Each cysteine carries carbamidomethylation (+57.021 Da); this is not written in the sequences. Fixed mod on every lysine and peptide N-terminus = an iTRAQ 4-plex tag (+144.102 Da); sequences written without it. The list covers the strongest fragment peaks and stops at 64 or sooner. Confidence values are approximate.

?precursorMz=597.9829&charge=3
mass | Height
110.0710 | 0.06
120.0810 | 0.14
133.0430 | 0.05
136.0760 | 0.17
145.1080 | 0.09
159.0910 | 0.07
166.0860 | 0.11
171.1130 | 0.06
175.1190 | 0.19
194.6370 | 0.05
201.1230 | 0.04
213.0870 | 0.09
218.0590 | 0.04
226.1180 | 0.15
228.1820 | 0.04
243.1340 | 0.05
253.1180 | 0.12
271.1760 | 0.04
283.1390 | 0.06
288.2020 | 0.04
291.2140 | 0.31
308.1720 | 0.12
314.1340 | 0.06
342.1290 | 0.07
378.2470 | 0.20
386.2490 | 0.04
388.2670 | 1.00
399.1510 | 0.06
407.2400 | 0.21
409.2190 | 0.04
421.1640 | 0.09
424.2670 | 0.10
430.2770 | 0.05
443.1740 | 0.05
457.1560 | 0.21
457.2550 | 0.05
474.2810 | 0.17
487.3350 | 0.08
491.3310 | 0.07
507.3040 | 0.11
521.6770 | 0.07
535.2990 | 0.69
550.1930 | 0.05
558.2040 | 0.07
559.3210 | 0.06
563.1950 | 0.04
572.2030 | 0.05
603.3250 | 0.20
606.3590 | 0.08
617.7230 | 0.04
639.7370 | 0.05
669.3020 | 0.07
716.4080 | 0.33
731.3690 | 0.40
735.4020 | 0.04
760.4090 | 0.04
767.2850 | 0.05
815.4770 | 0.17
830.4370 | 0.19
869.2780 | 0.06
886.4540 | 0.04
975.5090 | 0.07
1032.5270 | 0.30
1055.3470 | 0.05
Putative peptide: YVQPQGCVLEWIR
Confidence: firm, 99%
Modifications: only the fixed ones
Formula: C79[13C]3H126N21[15N]O21S
Precursor error: +0.5 ppm
Intensity explained: 40%
Bonds covered: 11 of 12
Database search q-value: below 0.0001
Source protein: Putative phospholipase B-like 2 (Plbd2, Q3TCN2)
Order taken from the database: P4-Q5
Identified fragments:
175.12 → y1
288.20 → y2
474.28 → y3
603.33 → y4
716.41 → y5
815.48 → y6
975.51 → y7
1032.53 → y8
308.17 → b1
407.24 → b2
535.30 → b3
760.41 → b5
271.18 → y2-17
457.26 → y3-17
507.30 → a3
283.14 → int(PQG)
133.04 → Imm-C(cam)
136.08 → Imm-Y
159.09 → Imm-W
145.11 → whole tag

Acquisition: This sample is of Mus musculus origin. Recorded for this sample: material: sperm; itraq mix: Cmtm4 knockout and wild type. Cleaved with trypsin. The peptides were measured on Q Exactive.